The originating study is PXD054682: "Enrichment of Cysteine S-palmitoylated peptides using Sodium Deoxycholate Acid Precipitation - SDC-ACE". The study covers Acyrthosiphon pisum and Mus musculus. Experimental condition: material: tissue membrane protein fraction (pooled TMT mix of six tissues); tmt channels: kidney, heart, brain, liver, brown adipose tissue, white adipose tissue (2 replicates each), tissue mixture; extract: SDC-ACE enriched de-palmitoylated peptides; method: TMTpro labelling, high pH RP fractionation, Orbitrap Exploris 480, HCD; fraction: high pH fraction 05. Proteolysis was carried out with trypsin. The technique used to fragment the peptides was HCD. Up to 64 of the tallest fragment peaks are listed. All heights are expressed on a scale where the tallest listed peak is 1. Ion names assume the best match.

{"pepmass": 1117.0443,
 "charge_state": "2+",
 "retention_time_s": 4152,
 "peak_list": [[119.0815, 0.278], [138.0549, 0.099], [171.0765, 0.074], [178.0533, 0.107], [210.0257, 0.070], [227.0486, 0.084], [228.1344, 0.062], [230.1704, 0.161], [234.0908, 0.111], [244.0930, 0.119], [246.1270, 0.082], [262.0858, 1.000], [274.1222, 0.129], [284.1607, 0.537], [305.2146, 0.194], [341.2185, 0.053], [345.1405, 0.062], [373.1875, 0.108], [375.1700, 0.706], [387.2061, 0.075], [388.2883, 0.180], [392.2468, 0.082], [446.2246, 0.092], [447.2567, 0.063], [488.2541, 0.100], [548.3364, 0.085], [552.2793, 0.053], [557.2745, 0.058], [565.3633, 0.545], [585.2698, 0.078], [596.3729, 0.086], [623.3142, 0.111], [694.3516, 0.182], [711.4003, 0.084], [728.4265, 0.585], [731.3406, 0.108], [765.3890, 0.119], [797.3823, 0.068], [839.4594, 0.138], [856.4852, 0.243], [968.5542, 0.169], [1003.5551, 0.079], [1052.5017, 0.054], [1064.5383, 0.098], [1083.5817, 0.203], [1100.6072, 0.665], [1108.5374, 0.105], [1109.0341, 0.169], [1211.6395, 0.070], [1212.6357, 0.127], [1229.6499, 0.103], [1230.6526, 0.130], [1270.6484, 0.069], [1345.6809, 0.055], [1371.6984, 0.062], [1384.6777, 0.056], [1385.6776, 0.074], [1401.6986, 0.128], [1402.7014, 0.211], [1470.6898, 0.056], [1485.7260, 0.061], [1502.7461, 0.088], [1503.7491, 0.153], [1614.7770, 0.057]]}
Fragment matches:
  565.3633 y2
  728.4265 y3
  856.4852 y4
  1003.5551 y5
  1100.6072 y6
  1229.6499 y7
  1401.6986 y9
  1502.7461 y10
  262.0858 b2
  375.1700 b3
  488.2541 b4
  731.3406 b6
  548.3364 y2-NH3
  711.4003 y3-NH3
  839.4594 y4-NH3
  1083.5817 y6-NH3
  1211.6395 y7-H2O
  1384.6777 y9-NH3
  1485.7260 y10-NH3
  585.2698 b5-NH3
  234.0908 a2
  1108.5374 p-NH3²⁺
  228.1344 int. LN
  244.0930 int. NE
  246.1270 int. C[+57.0215]L-CO
  274.1222 int. C[+57.0215]L
  341.2185 int. LLN
  345.1405 int. NET
  373.1875 int. PFQ
  387.2061 int. C[+57.0215]LL
  596.3729 int. YK[+304.2071]
  968.5542 int. PFQYK[+304.2071]
  305.2146 whole tag
  1109.0341 p-NH3²⁺ 13C
  1230.6526 y7 13C
  1385.6776 y9-NH3 13C
  1402.7014 y9 13C
  1503.7491 y10 13C
Best match: TC[+57.0215]LLNETGDEPFQYK[+304.2071]N (confidence 0.99)
Modifications: carbamidomethylation on C2 and a TMTpro tag on K15; Elemental formula: C91[13C]7H150N22[15N]2O33S; Precursor mass error: +2.1 ppm; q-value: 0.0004; Residues the ladder does not order: T1-C2, N5-E6, G8-D9, K15-N16